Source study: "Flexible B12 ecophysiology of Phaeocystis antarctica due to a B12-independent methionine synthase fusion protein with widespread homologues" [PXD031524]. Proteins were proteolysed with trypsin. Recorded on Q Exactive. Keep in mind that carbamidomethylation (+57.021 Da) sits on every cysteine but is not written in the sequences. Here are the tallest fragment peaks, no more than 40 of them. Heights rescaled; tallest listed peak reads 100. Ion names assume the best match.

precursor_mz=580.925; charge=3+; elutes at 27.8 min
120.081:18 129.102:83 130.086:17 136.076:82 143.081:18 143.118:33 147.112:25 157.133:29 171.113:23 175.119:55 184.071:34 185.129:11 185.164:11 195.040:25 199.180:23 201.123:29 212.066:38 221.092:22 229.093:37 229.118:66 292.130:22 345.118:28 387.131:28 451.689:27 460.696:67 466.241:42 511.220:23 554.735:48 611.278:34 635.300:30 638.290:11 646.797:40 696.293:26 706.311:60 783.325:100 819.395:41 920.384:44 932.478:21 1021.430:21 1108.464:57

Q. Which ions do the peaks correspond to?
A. 175.119: y1 +R | 466.241: y3 +QY | 696.293: y5 +DD | 783.325: y6 +S | 920.384: y7 +H | 460.696: y7²⁺ | 1021.430: y8 +T | 511.220: y8²⁺ | 1108.464: y9 +S | 554.735: y9²⁺ | 611.278: y10²⁺ +I | 646.797: y11²⁺ +A | 229.093: b2 +NN | 451.689: y7-H2O²⁺ | 212.066: b2-NH3 | 157.133: internal AI-CO | 185.129: internal AI | 201.123: internal IS | 221.092: internal GY | 292.130: internal QY | 136.076: imm Y

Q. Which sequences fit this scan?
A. NNGYAISTHSDDQYR (99%)

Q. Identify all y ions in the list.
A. y1, y3, y5, y6, y7, y8, y9, y10 and y11.